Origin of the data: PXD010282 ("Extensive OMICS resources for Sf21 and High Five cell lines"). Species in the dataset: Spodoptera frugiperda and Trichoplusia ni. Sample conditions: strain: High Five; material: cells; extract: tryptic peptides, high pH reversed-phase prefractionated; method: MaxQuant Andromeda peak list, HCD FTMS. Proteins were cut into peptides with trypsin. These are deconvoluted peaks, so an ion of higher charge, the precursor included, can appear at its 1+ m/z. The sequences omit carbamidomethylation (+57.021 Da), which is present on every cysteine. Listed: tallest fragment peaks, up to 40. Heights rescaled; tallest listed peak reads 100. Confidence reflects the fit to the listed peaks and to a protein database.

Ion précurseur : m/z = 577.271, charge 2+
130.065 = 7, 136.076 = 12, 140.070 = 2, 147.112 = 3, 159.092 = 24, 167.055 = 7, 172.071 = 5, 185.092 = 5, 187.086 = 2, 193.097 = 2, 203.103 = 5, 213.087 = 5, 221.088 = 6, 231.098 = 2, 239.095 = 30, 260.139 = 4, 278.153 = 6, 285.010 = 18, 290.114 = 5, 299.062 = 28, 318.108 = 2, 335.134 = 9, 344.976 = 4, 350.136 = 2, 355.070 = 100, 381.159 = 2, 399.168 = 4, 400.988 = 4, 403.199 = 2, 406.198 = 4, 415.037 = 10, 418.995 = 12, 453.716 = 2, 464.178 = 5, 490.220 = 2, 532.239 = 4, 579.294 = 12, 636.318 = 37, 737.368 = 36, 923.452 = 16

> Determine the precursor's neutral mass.
Multiplying (m/z − 1.00728) by 2 gives a neutral mass of 1152.527 Da.

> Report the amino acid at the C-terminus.
That is lysine (K).

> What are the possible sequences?
ETWTGPGFMK
Assignment confidence: near certain, 99%

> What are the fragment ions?
y6 636.318
y7 737.368
imm. W 159.092
y8 923.452
y5 579.294
y2 278.153
a2 203.103
b2-H2O 213.087
b3-H2O 399.168
y1 147.112
b2 231.098
y8-NH3++ 453.716